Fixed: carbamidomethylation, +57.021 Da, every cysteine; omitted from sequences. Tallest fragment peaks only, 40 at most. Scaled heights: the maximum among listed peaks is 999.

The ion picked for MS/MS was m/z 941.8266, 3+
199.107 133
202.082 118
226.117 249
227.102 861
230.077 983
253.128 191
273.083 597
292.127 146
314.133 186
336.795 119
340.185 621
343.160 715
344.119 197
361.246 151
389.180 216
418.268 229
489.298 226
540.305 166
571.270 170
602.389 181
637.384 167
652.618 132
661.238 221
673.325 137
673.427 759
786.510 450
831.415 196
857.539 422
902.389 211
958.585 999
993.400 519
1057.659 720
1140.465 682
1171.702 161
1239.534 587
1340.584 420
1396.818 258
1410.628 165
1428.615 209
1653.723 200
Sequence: [Carbamyl]-NDANPETHAFVTSPEIVTALAIAGTLK
Certainty: near certain
Alternative assignments: none in contention
PTMs: carbamylation on the N-terminus; Matched intensity: 68%; Source protein: Aconitate hydratase, mitochondrial (ACO2, Q99798); Location: 480-506; Taxon: Homo sapiens
Peaks accounted for: int PE-CO (199.107), int PE (227.102), b_2 (273.083), int SPE (314.133), int PEI (340.185), b_3 (344.119), y_3 (361.246), y_4 (418.268), y_5 (489.298), int PEIVT (540.305), y_6 (602.389), y_7 (673.427), y_8 (786.510), y_9 (857.539), y_10 (958.585), b_9 (993.400), y_11 (1057.659), b_10 (1140.465), b_11 (1239.534), b_12 (1340.584), y_14 (1396.818), b_15 (1653.723)

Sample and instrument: The sample originates from Homo sapiens. Protease used: trypsin. The peptide ions were fragmented by HCD.